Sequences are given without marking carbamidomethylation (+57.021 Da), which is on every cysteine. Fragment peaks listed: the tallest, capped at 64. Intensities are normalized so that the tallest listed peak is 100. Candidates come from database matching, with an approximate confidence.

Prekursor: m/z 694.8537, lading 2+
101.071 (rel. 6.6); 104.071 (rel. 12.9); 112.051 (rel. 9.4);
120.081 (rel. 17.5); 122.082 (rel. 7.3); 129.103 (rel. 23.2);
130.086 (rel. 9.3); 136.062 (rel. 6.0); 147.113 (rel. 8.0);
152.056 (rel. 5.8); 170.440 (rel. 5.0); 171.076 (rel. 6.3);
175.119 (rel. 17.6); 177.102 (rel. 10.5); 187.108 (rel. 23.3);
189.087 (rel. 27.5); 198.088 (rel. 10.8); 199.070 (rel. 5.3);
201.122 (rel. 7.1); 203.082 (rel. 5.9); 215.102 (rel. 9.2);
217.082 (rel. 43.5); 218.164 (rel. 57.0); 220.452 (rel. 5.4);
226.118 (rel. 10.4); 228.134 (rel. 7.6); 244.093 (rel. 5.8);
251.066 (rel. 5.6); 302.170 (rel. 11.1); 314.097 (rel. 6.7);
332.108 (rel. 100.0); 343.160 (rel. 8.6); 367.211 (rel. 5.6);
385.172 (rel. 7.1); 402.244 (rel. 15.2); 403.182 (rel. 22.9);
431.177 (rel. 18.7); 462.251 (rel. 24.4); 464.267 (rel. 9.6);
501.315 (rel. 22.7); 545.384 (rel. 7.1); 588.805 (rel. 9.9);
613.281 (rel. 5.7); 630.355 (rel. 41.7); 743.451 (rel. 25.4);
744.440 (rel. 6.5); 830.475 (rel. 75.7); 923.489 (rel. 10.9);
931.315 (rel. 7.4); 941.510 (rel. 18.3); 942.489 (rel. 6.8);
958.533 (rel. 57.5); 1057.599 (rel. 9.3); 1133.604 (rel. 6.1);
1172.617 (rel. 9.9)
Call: SEDVQSIEVQVR 0.99
Modifications: none
Chemical formula: C57H97N17O23
Theoretical neutral mass: 1387.6943 Da
Matched intensity: 60%
Cleavages seen: 8 of 11
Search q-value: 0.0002
Precursor neutral mass: 1387.693 Da
Stretches of unproven order: S1-E2, S6-I7, Q10-V11
Peak assignments: 101.071 -> imm. Q; 175.119 -> y1; 187.108 -> internal DV-CO; 189.087 -> a2; 199.070 -> b2-H2O; 201.122 -> internal SI; 215.102 -> internal DV; 217.082 -> b2; 228.134 -> internal VQ; 314.097 -> b3-H2O; 332.108 -> b3; 343.160 -> internal DVQ; 402.244 -> y3; 403.182 -> a4; 431.177 -> b4; 501.315 -> y4; 630.355 -> y5; 830.475 -> y7; 941.510 -> y8-NH3; 958.533 -> y8; 1057.599 -> y9; 1172.617 -> y10

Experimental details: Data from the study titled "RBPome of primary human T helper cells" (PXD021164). Sample: Homo sapiens. Sample conditions: material: induced regulatory CD4+ T cells; treatment: UV crosslinking; extract: oligo-dT RNA interactome capture eluate, RNase treated. Proteolysis: trypsin. Fragment spectra were generated by HCD and measured on Q Exactive HF.